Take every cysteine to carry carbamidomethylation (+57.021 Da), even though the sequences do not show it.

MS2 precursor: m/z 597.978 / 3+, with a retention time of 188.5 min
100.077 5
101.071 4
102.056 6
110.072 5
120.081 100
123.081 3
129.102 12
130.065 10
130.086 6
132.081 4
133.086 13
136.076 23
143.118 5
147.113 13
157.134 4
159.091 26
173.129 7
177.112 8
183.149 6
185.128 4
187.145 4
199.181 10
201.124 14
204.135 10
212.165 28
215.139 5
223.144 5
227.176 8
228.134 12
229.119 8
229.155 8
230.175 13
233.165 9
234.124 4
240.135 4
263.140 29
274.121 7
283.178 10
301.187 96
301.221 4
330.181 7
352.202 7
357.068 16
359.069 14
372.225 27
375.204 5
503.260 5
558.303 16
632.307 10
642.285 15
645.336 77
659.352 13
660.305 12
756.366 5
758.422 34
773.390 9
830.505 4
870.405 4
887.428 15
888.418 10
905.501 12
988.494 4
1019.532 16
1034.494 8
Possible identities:
1. WTDGSIINFISWAPGK: very strong, 99%
Monoisotopic mass: 1790.8992 Da | Intensity explained: 66% | Backbone bonds with an ion: 10 of 15 | Measured neutral mass: 1790.912 Da
Peak labels:
mz,ion
147.113,y1 +K
204.135,y2 +G
301.187,y3 +P
372.225,y4 +A
558.303,y5 +W
645.336,y6 +S
758.422,y7 +I
905.501,y8 +F
1019.532,y9 +N
660.305,b6
773.390,b7 +I
887.428,b8 +N
1034.494,b9 +F
129.102,y1-H2O
130.086,y1-NH3
283.178,y3-H2O
642.285,b6-H2O
870.405,b8-NH3
632.307,a6
173.129,int. SI-CO
199.181,int. II-CO
201.124,int. SI
227.176,int. II
228.134,int. IN
274.121,int. SW
375.204,int. INF
120.081,imm. F
159.091,imm. W

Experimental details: The sample comes from Homo sapiens. Sample details: material: prostate tissue, FFPE radical prostatectomy; extract: whole cell protein extract, FASP digest; method: super-SILAC spike-in, SAX fractionation, Q Exactive. Proteins were proteolysed with trypsin. MS2 fragmentation method: HCD.